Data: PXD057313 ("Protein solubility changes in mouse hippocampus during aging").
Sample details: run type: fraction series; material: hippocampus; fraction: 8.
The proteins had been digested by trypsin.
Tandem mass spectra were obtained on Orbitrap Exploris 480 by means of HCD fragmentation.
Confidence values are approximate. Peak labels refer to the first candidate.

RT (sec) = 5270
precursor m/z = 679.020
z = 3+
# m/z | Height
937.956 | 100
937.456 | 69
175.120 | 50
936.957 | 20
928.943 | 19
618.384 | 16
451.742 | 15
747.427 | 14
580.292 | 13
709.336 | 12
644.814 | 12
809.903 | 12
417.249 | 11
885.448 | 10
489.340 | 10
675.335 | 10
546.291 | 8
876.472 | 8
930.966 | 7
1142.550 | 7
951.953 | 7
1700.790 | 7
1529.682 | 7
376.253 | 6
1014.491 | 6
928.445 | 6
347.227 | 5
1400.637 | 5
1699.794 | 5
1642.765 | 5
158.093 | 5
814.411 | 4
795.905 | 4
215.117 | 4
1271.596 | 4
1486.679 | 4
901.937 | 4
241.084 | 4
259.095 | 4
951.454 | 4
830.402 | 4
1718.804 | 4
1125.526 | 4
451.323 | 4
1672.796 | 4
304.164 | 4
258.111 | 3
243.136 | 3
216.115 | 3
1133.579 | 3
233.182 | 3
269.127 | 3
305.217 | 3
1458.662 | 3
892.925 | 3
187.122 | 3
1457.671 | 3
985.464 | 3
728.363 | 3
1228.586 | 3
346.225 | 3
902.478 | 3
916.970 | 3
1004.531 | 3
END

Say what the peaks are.
175.120 y1 | 618.384 b3 | 451.742 y7++ | 747.427 b4 | 580.292 y9++ | 709.336 y11++ | 644.814 y10++ | 809.903 b11++ | 417.249 y3 | 885.448 y7-NH3 | 489.340 b2 | 675.335 y5 | 546.291 y4 | 876.472 b5 | 930.966 b13++ | 1142.550 y9-NH3 | 1529.682 y12-NH3 | 376.253 b1 | 1014.491 y8-NH3 | 1400.637 y11-NH3 | 1642.765 y13-NH3 | 158.093 y1-NH3 | 814.411 y6-NH3 | 1271.596 y10-NH3 | 241.084 int. EE-H2O | 259.095 int. EE | 830.402 y13++ | 304.164 y2 | 258.111 int. EQ | 243.136 int. LE | 1133.579 b7 | 305.217 whole tag | 902.478 y7 | 1004.531 b6

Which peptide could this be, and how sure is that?
[TMTpro]-ALEEEQEAREELER, confident